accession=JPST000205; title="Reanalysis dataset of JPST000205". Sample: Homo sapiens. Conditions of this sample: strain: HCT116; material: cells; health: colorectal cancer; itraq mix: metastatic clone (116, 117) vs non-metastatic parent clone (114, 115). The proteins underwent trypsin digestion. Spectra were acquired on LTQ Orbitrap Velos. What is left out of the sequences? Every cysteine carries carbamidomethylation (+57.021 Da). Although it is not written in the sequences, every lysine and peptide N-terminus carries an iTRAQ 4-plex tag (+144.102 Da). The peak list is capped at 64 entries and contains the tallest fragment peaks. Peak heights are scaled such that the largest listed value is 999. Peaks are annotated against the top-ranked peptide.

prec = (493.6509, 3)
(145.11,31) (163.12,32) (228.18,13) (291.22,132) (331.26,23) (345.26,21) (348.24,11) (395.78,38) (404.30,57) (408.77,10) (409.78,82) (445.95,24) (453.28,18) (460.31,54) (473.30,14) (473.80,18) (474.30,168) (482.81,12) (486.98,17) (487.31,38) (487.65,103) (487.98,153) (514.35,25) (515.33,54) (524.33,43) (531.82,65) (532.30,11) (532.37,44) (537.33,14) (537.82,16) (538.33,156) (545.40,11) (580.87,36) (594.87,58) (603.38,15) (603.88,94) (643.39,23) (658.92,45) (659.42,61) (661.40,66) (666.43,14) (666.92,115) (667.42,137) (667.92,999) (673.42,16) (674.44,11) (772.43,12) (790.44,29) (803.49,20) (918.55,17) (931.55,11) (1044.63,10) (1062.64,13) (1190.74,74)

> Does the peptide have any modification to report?
No, there is none to report.

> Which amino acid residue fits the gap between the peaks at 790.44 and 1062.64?
The gap is 272.20, which matches lysine (K) with an iTRAQ 4-plex tag, residue mass 272.20.

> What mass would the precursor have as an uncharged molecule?
1477.931 Da, from (m/z − 1.00728) × 3.

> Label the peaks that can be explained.
* 291.22 = y1
* 404.30 = y2
* 661.40 = y4
* 790.44 = y5
* 1062.64 = y6
* 531.82 = y6(2+)
* 345.26 = b2(2+)
* 409.78 = b3(2+)
* 474.30 = b4(2+)
* 538.33 = b5(2+)
* 594.87 = b6(2+)
* 514.35 = y3-H2O
* 515.33 = y3-NH3
* 643.39 = y4-H2O
* 772.43 = y5-H2O
* 1044.63 = y6-H2O
* 487.65 = precursor-H2O(3+)
* 487.98 = precursor-NH3(3+)

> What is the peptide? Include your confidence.
KKEEQLK
Posterior probability: 99%